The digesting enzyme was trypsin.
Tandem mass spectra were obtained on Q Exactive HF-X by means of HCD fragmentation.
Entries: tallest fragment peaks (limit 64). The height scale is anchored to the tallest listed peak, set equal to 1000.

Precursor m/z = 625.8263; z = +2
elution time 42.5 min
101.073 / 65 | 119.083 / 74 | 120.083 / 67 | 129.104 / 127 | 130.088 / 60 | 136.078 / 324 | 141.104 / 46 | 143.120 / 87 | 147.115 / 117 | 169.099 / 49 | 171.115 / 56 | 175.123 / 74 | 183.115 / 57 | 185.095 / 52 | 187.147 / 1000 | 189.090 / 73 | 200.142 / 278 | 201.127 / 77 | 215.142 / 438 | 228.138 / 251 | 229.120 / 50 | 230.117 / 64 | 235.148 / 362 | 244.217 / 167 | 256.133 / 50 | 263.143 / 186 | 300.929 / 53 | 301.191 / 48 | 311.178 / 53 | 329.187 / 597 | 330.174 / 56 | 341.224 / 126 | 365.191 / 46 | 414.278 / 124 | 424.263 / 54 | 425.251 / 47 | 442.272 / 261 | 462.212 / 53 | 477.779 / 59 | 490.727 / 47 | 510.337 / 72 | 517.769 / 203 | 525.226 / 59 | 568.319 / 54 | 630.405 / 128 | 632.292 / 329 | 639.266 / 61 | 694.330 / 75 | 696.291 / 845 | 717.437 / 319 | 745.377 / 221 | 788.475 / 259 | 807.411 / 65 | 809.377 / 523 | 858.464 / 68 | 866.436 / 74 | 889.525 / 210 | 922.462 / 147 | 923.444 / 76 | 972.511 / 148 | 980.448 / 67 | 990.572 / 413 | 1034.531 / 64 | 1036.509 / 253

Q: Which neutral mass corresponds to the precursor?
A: In daltons, 1249.638, from (m/z − 1.00728) × 2.

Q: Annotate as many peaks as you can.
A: [(187.147, "a2"), (696.291, "y6"), (329.187, "b3"), (809.377, "y7"), (215.142, "b2"), (632.292, "y6-CH4SO"), (200.142, "y2-H2O"), (442.272, "b4"), (1036.509, "y9"), (228.138, "internal-LN"), (745.377, "y7-CH4SO"), (972.511, "y9-CH4SO"), (922.462, "y8"), (129.104, "y1-H2O"), (341.224, "internal-LNL"), (414.278, "a4"), (147.115, "y1"), (143.120, "internal-IG-CO"), (201.127, "y2-NH3"), (858.464, "y8-CH4SO"), (639.266, "y5"), (130.088, "y1-NH3"), (525.226, "y4"), (171.115, "internal-IG"), (424.263, "b4-H2O"), (311.178, "b3-H2O"), (301.191, "a3"), (425.251, "b4-NH3"), (365.191, "y3")]

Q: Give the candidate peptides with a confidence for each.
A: TLNLIGNC[+57.0215]M[+15.9949]AK
Confidence: 99%

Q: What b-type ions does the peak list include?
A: b2, b3 and b4.

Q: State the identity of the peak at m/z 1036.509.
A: The ion observed at m/z 1036.509 is y9. It represents the last 9 residues (NLIGNCMAK), charge 1+.

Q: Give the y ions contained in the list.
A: y1, y3, y4, y5, y6, y7, y8 and y9.

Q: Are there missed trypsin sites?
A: Missed cleavages: none.